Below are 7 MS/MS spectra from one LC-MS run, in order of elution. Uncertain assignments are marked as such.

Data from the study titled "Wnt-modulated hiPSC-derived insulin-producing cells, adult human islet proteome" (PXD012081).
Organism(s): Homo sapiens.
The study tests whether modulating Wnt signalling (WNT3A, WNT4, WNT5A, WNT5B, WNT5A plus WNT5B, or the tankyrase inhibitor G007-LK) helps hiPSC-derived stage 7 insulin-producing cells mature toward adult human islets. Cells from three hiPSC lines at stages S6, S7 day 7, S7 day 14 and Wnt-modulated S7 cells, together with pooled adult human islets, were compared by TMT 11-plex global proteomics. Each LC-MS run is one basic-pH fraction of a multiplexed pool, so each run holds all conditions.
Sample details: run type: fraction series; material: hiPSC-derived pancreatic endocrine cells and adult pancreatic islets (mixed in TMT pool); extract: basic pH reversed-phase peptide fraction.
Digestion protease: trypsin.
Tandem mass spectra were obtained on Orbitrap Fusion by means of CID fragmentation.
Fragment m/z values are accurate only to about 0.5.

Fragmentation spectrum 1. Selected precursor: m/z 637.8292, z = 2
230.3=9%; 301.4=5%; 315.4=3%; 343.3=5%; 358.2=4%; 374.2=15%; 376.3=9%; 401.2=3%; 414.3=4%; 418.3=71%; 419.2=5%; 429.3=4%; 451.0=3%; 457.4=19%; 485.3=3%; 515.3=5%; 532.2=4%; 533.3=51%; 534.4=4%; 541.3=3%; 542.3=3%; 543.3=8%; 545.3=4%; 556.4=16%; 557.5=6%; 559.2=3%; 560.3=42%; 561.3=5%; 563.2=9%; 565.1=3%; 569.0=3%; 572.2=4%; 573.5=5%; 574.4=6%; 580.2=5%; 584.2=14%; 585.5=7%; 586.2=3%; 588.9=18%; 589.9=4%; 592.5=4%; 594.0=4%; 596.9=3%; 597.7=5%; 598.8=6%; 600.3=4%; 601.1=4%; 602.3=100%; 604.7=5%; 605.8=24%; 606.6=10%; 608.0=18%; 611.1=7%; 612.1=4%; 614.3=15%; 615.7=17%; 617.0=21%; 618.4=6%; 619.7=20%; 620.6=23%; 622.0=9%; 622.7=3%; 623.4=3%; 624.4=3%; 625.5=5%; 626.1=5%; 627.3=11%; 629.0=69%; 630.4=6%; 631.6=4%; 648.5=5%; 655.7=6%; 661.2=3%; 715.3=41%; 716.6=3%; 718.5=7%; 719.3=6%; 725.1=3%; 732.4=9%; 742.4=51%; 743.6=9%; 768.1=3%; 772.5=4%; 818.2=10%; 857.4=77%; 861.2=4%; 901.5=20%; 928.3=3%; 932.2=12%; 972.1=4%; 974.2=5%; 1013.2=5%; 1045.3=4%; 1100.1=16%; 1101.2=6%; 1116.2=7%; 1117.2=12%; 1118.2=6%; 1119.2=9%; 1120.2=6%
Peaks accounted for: 418.3 y4, 533.3 y5 +D, 818.2 y8 +VAN[Deamidated], 301.4 b1 +[TMT6plex]-A, 358.2 b2 +G, 457.4 b3 +V, 556.4 b4 +V, 627.3 b5 +A, 742.4 b6 +N[Deamidated], 857.4 b7 +D, 429.3 a3, 629.0 prec-H2O++, 419.2 y4 iso1, 534.4 y5 iso1, 557.5 b4 iso1
Proposed peptide: [TMT6plex]-AGVVAN[Deamidated]DAGDR, very strong

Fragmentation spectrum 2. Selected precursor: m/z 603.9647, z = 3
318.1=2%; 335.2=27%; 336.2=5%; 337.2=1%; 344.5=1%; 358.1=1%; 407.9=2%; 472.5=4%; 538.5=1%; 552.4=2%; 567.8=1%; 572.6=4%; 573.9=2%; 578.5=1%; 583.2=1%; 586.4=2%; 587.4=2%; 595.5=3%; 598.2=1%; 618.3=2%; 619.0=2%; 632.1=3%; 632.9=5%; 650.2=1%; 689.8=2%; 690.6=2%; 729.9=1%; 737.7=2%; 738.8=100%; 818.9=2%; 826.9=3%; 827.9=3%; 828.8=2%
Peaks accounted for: 335.2 y2 +C[Carbamidomethyl]R, 472.5 b5++, 552.4 b6++ +C[Carbamidomethyl], 738.8 b9++ +C[Carbamidomethyl]PN[Deamidated]
Proposed peptide: [TMT6plex]-K[TMT6plex]GAVEC[Carbamidomethyl]C[Carbamidomethyl]PN[Deamidated]C[Carbamidomethyl]R, strong

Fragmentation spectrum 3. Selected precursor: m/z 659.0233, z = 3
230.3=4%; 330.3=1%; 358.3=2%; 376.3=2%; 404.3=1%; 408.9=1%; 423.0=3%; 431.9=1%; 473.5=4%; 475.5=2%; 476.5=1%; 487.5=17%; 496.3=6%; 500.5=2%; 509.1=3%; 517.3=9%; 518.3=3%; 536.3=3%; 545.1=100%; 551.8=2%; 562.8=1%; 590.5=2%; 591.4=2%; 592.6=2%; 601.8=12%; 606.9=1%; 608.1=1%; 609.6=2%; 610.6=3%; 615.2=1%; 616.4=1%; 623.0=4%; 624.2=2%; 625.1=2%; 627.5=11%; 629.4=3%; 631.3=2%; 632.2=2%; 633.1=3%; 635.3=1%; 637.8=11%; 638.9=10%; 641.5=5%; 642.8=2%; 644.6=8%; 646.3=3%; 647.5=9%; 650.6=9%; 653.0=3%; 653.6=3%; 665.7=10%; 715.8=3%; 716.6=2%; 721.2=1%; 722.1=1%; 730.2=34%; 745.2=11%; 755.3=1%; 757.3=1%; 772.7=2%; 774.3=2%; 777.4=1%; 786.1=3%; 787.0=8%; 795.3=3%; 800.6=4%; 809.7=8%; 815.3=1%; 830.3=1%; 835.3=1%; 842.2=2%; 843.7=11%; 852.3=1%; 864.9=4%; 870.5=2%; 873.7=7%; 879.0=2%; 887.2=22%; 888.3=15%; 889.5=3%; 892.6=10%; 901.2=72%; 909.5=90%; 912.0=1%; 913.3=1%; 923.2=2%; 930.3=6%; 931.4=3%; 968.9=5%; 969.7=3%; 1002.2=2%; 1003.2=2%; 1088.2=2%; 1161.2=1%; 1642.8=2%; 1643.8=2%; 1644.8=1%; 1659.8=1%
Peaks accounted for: 517.3 y4, 646.3 y5 +E, 774.3 y6 +Q, 887.2 y7 +L, 745.2 y10++ +K[TMT6plex]ED, 809.7 y11++ +E, 358.3 b1 +[TMT6plex]-Q, 423.0 b3++ +EK[TMT6plex], 545.1 b5++ +ED, 601.8 b6++ +L, 665.7 b7++ +Q, 730.2 b8++ +E, 843.7 b10++ +LN, 901.2 b11++ +D, 629.4 y5-NH3, 800.6 y11-H2O++, 487.5 b4++ or b2, 518.3 y4 iso1, 888.3 y7 iso1
Proposed peptide: [TMT6plex]-QEK[TMT6plex]EDLQELNDR, very strong

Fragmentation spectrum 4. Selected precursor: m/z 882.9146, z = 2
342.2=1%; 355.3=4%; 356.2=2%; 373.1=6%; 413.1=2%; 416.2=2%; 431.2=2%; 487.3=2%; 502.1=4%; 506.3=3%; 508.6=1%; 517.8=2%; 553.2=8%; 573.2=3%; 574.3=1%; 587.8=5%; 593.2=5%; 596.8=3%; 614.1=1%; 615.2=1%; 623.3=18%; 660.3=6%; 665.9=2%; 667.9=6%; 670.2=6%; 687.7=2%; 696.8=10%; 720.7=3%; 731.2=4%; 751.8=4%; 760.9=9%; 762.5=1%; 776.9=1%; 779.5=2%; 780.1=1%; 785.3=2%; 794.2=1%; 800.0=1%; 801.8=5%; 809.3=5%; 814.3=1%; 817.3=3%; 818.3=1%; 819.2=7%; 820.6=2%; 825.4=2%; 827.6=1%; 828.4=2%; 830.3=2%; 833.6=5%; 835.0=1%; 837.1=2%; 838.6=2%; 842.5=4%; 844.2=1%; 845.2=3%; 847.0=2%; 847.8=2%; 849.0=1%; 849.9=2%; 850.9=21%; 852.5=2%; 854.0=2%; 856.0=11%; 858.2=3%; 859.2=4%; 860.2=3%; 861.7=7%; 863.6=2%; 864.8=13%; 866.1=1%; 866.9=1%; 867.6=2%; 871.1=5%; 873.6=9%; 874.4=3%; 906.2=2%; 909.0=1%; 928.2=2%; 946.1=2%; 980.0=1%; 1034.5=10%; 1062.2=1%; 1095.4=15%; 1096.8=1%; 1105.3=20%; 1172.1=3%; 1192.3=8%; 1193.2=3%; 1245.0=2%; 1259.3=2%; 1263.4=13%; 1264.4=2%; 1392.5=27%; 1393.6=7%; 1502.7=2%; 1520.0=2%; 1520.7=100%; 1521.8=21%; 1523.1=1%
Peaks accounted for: 373.1 y3 +QPE, 502.1 y4 +E, 573.2 y5 +A, 660.3 y6 +S, 731.2 y7 +A, 859.2 y8 +Q, 506.3 b2 +[TMT6plex]-FE, 593.2 b3 +S, 819.2 b5 +PE, 906.2 b6 +S, 1034.5 b7 +Q, 1105.3 b8 +A, 1192.3 b9 +S, 1263.4 b10 +A, 1392.5 b11 +E, 1520.7 b12 +Q, 873.6 prec-H2O++, 574.3 y5 iso1, 1193.2 b9 iso1, 1264.4 b10 iso1, 1393.6 b11 iso1, 1521.8 b12 iso1
Proposed peptide: [TMT6plex]-FESPESQASAEQPE, very strong

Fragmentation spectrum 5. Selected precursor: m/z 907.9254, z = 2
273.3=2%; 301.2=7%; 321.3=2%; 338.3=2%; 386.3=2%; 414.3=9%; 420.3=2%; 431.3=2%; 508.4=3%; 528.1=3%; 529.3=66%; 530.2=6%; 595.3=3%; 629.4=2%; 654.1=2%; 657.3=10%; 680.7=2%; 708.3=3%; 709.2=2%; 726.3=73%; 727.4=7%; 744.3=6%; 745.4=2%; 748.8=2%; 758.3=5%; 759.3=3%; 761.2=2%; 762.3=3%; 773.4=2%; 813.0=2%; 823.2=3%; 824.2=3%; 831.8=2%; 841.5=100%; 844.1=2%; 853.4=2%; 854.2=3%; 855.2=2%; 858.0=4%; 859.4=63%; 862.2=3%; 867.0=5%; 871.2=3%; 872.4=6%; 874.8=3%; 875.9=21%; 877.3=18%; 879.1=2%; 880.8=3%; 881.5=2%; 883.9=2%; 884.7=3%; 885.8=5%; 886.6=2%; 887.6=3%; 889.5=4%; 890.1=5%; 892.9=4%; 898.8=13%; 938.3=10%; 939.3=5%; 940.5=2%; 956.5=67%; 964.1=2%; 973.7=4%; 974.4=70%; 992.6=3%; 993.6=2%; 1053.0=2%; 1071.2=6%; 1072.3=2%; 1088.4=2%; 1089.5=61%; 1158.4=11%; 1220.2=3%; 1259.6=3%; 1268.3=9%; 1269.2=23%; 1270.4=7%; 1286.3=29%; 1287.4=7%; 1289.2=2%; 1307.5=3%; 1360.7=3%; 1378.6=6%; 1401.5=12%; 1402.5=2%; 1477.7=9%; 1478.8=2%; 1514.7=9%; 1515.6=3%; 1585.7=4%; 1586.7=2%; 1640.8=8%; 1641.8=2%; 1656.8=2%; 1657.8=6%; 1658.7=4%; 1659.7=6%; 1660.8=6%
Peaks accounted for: 508.4 y4, 595.3 y5 +S, 726.3 y6 +M, 841.5 y7 +D, 956.5 y8 +N[Deamidated], 1158.4 y10 +SD, 1286.3 y11 +Q, 1401.5 y12 +D, 1514.7 y13 +L, 301.2 b1 +[TMT6plex]-A, 414.3 b2 +L, 529.3 b3 +D, 657.3 b4 +Q, 744.3 b5 +S, 859.4 b6 +D, 974.4 b7 +N[Deamidated], 1089.5 b8 +D, 1307.5 b10 +MS, 1378.6 b11 +A, 1477.7 b12 +V, 1640.8 b13 +Y, 708.3 y6-H2O, 1360.7 b11-H2O, 386.3 a2, 898.8 prec-H2O++, 530.2 b3 iso1, 745.4 b5 iso1, 1287.4 y11 iso1, 1402.5 y12 iso1, 1478.8 b12 iso1, 1515.6 y13 iso1, 1641.8 b13 iso1
Proposed peptide: [TMT6plex]-ALDQSDN[Deamidated]DMSAVYR, very strong

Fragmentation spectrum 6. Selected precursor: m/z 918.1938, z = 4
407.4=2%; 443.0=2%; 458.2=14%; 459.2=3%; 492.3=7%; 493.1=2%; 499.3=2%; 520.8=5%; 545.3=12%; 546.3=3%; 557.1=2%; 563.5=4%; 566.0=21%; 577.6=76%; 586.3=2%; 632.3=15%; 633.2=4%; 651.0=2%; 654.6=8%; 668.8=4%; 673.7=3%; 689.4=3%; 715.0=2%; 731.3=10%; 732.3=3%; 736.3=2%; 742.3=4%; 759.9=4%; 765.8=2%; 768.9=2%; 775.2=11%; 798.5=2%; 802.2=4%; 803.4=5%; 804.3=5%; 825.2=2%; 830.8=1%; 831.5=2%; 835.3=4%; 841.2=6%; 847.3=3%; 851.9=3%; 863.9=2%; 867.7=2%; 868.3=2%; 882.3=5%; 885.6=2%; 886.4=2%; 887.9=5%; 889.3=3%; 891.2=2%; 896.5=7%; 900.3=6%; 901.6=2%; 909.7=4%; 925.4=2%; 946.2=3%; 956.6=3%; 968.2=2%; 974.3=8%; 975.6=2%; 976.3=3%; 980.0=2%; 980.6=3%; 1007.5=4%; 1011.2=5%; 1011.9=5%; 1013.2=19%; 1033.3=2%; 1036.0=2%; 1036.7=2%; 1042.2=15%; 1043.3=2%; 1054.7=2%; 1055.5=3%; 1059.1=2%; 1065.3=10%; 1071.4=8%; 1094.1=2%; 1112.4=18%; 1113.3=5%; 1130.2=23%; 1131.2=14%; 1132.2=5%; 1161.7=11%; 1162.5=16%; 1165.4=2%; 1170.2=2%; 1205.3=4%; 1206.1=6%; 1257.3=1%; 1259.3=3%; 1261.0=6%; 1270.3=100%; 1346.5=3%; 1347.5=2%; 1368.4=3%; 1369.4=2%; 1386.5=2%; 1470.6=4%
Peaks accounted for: 458.2 y4, 545.3 y5 +S, 632.3 y6 +S, 731.3 y7 +V, 889.3 y9 +SA, 1130.2 y12 +PSG, 566.0 y12++, 1346.5 y14 +SE, 577.6 b10++, 1162.5 b23++, 1270.3 b25++ +SE, 459.2 y4 iso1, 546.3 y5 iso1, 633.2 y6 iso1, 732.3 y7 iso1, 1131.2 y12 iso1, 1347.5 y14 iso1
Proposed peptide: [TMT6plex]-SAGRPDAVGLPGPGGSEDTASDVSEPSGSAVSSPGER selected as M+1, very strong

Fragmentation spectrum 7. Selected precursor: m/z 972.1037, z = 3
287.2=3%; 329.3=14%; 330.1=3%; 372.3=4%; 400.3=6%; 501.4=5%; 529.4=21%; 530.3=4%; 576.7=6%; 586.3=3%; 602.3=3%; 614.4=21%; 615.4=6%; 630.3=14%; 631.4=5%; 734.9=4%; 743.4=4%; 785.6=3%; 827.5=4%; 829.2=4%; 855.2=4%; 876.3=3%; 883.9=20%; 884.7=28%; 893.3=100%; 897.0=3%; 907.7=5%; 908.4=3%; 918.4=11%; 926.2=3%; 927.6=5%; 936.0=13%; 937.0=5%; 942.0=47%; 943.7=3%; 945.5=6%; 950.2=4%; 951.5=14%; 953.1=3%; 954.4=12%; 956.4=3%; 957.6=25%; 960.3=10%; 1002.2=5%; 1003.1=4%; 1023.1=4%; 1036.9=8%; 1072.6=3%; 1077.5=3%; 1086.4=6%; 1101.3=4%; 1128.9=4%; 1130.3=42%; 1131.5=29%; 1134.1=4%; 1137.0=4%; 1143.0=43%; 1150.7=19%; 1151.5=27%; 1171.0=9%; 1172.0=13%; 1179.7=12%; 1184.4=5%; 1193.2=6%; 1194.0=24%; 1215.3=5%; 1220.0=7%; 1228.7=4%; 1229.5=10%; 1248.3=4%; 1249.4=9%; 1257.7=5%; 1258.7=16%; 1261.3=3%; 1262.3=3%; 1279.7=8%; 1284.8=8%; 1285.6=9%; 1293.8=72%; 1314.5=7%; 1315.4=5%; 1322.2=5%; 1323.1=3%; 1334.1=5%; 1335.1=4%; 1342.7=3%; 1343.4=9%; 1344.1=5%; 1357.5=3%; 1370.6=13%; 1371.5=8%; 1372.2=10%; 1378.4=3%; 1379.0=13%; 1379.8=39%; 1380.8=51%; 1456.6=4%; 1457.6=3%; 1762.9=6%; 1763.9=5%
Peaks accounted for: no ion series assigned
Proposed peptide: no peptide assigned